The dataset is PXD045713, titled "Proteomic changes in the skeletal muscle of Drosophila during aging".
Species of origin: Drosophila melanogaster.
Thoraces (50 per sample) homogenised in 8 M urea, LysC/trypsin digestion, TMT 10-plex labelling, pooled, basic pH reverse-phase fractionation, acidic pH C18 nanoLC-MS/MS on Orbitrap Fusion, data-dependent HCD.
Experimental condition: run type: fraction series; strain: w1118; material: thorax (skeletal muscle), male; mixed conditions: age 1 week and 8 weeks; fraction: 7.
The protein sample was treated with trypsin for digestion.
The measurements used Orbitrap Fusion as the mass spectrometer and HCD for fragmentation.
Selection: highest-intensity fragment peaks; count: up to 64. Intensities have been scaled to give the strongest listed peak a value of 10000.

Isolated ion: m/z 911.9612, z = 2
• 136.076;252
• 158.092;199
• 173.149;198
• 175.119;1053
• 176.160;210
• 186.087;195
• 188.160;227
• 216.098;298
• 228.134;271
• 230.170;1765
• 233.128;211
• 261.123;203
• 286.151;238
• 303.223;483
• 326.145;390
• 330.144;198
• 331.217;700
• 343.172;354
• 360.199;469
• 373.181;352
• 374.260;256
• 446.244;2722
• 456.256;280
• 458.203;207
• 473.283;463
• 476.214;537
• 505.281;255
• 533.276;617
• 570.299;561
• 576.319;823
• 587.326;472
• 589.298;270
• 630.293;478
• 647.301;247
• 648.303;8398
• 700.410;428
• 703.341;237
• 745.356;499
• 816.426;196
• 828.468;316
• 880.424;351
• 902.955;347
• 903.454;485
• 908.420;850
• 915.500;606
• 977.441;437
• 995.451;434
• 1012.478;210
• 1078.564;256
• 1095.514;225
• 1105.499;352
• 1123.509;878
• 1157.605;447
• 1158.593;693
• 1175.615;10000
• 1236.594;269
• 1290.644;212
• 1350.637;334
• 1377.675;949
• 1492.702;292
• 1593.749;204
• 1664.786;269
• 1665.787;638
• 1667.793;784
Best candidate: [TMT6plex]-TDSDPYSQINLGQR
Estimated confidence: 0.99
Elemental formula: C74[13C]4H124N21[15N]O28 | Explained intensity: 88% | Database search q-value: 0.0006 | Protein: dynamin GTPase (Drp1, Q8IHG0) | Taxon: Drosophila melanogaster | Order not fixed by the main ion series: G12-Q13
Ions assigned: 1175.615 is y10; 648.303 is b4; 446.244 is b2; 230.170 is tag ion; 175.119 is y1; 1377.675 is y12; 1123.509 is b8; 908.420 is b6; 331.217 is b1; 1158.593 is y10-NH3; 533.276 is b3; 915.500 is y8; 570.299 is y5-NH3; 476.214 is int. PYSQ; 745.356 is b5; 903.454 is prec-NH3++; 303.223 is a1; 630.293 is b4-H2O; 587.326 is y5; 360.199 is y3; 473.283 is y4; 1157.605 is y10-H2O; 977.441 is b7-H2O; 995.451 is b7; 700.410 is y6; 343.172 is y3-NH3; 1105.499 is b8-H2O; 880.424 is a6; 902.955 is prec-H2O++; 1350.637 is b10; 828.468 is y7; 216.098 is int. SQ; 1492.702 is y13; 456.256 is y4-NH3; 228.134 is int. IN; 589.298 is int. PYSQI; 1236.594 is b9; 1078.564 is y9; 505.281 is a3; 136.076 is imm Y; 286.151 is y2-NH3; 703.341 is int. PYSQIN; 1095.514 is a8; 1290.644 is y11; 233.128 is int. PY-CO; 261.123 is int. PY; 158.092 is y1-NH3; 186.087 is int. GQ